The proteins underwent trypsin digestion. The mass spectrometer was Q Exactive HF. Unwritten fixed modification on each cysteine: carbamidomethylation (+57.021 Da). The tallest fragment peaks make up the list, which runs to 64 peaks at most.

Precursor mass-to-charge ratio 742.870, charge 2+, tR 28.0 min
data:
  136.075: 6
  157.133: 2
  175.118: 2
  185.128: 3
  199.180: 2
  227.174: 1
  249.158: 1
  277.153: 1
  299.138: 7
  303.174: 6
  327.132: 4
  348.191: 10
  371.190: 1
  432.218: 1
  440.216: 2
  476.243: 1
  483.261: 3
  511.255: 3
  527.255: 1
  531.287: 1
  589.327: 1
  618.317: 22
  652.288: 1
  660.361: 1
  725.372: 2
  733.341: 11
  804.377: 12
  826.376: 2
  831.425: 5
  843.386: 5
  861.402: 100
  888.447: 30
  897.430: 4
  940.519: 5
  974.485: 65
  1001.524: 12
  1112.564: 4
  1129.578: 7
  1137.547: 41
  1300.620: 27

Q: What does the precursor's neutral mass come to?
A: Mass (neutral) 1483.725 Da, computed as (m/z − 1.00728) × 2.

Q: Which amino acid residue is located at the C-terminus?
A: Arginine, symbol R.

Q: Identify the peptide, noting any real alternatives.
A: AIYYLGADSVEGAR
Assignment confidence: very high, 99%

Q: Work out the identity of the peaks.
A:
136.075,imm(Y)
157.133,a2
175.118,y1
185.128,b2
249.158,internal IY-CO
277.153,internal IY
299.138,internal YY-CO
303.174,y3
327.132,internal YY
348.191,b3
432.218,y4
440.216,internal IYY
483.261,a4
511.255,b4
531.287,y5
618.317,y6
733.341,y7
804.377,y8
843.386,y9-H2O
861.402,y9
974.485,y10
1137.547,y11
1300.620,y12

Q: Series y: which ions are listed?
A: y1, y3, y4, y5, y6, y7, y8, y9, y10, y11 and y12.

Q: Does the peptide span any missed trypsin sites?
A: Zero.

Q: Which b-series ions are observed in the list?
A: b2, b3 and b4.

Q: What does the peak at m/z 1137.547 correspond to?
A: m/z 1137.547: y11, the last 11 residues (YLGADSVEGAR), charge 1+.